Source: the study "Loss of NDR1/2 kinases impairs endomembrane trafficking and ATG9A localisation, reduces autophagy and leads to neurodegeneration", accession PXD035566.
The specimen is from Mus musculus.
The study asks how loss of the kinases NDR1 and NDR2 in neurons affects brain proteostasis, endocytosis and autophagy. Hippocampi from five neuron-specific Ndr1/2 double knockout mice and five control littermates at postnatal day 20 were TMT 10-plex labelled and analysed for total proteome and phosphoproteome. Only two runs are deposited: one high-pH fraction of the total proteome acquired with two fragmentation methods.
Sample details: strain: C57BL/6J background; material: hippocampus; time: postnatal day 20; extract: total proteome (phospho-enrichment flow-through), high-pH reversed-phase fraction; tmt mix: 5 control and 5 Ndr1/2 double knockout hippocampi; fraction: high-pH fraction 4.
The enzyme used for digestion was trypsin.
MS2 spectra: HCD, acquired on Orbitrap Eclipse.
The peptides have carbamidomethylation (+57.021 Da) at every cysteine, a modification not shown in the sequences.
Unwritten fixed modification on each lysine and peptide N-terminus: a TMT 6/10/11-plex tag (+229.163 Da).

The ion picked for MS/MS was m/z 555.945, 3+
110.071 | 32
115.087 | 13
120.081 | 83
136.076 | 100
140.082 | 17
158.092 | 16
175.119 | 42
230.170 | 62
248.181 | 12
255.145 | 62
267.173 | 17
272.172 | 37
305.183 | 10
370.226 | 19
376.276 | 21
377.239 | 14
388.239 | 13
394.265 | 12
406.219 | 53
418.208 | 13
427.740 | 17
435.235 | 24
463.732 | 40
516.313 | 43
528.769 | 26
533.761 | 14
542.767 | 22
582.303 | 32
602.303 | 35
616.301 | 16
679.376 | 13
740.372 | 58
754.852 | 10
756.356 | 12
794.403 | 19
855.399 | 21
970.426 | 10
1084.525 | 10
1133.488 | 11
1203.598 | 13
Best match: FRYDDGTFYPR - 0.99
Elemental formula: C75[13C]4H109N18[15N]O21
Share of listed intensity explained: 76%
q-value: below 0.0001
Protein: Phosphatidylinositol 3,4,5-trisphosphate-dependent Rac exchanger 2 protein (Prex2, Q3LAC4)
Protein positions: 454-464
Residues the ladder does not order: G6-T7
Assigned peaks:
120.081	F immonium
136.076	Y immonium
158.092	y1-17
175.119	y1
230.170	intact tag
255.145	y2-17
267.173	b2^2
272.172	y2
377.239	b1
406.219	b4^2
418.208	y3-17
435.235	y3
463.732	b5^2
516.313	b2-17
533.761	b7-18^2
542.767	b7^2
582.303	y4
616.301	b8^2
679.376	b3-17
740.372	y6
794.403	b4-17
855.399	y7
970.426	y8
1084.525	b7
1133.488	y9